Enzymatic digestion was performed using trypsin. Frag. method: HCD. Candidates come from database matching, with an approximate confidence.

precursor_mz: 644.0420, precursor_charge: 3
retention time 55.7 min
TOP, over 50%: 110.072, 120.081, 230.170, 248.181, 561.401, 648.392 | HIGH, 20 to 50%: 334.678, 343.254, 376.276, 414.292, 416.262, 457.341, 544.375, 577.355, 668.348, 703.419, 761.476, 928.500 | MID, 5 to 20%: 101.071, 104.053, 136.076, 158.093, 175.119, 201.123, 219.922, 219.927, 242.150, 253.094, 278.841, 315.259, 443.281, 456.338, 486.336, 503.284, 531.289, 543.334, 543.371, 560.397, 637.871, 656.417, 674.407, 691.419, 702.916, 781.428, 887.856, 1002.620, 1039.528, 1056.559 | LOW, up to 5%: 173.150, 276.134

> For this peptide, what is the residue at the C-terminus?
The residue is arginine (R).

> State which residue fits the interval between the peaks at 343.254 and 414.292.
Subtraction gives 71.038, which matches the residue mass of alanine (A) (71.037).

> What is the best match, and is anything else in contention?
  [+229.1629]-LAYAIIQFLHDQLR (almost certain, 99%)

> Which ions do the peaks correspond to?
101.071 (imm Q), 110.072 (imm H), 120.081 (imm F), 136.076 (imm Y), 158.093 (y1-17), 175.119 (y1), 230.170 (intact tag), 242.150 (internal-IQ), 253.094 (internal-HD), 276.134 (internal-QF), 315.259 (a1), 334.678 (y5^2+), 343.254 (b1), 414.292 (b2), 416.262 (y3), 531.289 (y4), 577.355 (b3), 648.392 (b4), 668.348 (y5), 691.419 (b10-18^2+), 761.476 (b5), 781.428 (y6), 928.500 (y7), 1002.620 (b7), 1039.528 (y8-17), 1056.559 (y8)

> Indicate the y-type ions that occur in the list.
y1, y3, y4, y5, y6, y7 and y8.

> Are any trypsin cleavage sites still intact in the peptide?
No missed sites.

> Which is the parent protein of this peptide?
Small glutamine-rich tetratricopeptide repeat-containing protein alpha (SGTA, O43765), residues 7 to 20.

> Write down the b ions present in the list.
b1, b2, b3, b4, b5 and b7.